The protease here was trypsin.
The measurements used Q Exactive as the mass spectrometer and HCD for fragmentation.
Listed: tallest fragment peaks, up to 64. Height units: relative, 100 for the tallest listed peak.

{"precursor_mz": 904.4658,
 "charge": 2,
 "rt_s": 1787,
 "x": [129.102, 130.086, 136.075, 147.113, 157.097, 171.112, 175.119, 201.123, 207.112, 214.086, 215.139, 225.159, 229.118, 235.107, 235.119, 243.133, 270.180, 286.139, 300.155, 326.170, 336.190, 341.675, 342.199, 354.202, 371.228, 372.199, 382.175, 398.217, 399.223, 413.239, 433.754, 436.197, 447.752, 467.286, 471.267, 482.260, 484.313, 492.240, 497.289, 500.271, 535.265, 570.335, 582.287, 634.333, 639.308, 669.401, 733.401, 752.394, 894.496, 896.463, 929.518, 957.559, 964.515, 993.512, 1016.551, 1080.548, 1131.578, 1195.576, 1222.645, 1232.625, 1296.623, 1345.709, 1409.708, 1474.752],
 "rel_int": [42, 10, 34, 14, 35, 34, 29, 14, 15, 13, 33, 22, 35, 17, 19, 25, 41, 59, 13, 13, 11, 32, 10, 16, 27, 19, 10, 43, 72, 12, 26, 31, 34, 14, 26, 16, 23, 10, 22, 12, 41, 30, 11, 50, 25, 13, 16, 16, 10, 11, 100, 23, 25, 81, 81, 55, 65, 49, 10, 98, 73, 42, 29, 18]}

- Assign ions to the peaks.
  175.12 [y1]; 436.20 [y3]; 535.27 [y4]; 634.33 [y5]; 733.40 [y6]; 896.46 [y7]; 993.51 [y8]; 1080.55 [y9]; 1195.58 [y10]; 1296.62 [y11]; 1409.71 [y12]; 171.11 [b2]; 270.18 [b3]; 399.22 [b4]; 372.20 [y3-CH4SO]; 471.27 [y4-CH4SO]; 570.34 [y5-CH4SO]; 669.40 [y6-CH4SO]; 929.52 [y8-CH4SO]; 1016.55 [y9-CH4SO]; 1131.58 [y10-CH4SO]; 1232.63 [y11-CH4SO]; 1345.71 [y12-CH4SO]; 1474.75 [y13-CH4SO]; 371.23 [a4]; 286.14 [int. GVE]; 136.08 [Y immonium]

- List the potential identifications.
  IGVELTDSPYVVVNM(ox)R [firm]

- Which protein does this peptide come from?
  Phosphoenolpyruvate carboxykinase [GTP] (pckG, A3DJE3, Acetivibrio thermocellus), residues 135 to 150.

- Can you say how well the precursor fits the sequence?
  By calculation the m/z is 904.4666, which means an error of -0.9 ppm.

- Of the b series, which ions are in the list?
  b2, b3 and b4.